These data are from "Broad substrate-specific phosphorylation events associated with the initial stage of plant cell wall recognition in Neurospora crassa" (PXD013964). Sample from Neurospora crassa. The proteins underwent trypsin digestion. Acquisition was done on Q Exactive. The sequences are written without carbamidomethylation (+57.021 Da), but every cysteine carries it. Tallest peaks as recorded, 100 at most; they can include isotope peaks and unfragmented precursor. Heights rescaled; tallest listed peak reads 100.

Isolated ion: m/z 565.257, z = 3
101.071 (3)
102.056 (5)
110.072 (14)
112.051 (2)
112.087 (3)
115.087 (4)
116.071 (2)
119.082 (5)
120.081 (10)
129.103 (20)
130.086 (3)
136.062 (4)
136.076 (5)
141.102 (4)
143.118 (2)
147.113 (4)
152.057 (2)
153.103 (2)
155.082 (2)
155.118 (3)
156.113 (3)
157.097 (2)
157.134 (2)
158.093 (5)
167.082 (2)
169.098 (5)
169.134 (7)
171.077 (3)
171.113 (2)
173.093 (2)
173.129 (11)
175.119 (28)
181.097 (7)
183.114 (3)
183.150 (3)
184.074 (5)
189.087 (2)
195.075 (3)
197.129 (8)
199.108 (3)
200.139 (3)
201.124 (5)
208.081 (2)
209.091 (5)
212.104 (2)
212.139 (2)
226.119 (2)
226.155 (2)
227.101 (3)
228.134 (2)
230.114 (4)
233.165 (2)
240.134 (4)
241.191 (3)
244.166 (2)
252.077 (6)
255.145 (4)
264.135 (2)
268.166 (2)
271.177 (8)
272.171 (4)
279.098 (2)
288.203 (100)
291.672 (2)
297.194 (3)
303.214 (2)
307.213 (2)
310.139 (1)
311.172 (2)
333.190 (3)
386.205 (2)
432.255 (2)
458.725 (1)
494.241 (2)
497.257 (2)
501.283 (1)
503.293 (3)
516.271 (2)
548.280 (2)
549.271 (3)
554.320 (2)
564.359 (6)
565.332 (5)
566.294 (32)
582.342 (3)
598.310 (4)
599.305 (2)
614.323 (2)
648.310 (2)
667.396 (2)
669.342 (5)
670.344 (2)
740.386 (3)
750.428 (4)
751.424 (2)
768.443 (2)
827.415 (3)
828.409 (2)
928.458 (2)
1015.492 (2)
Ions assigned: 175.119 -> y(1) +R; 303.214 -> y(2) +K; 554.320 -> y(4) +NH; 667.396 -> y(5) +L; 768.443 -> y(6) +T; 230.114 -> b(2) +TQ; 158.093 -> y(1)-NH3; 750.428 -> y(6)-H2O; 212.104 -> b(2)-H2O; 311.172 -> b(3)-H2O; 101.071 -> imm(Q); 102.056 -> imm(E); 110.072 -> imm(H); 112.087 -> imm(R-NH3)
Peptide: TQVS(+79.97)DDEATLNHKR
Match probability: 0.70
Close rivals: T(+79.97)QVSDDEATLNHKR (confidence 0.15); something unlisted (confidence 0.15)
Organism: Neurospora crassa
Neutral mass: 1692.749 Da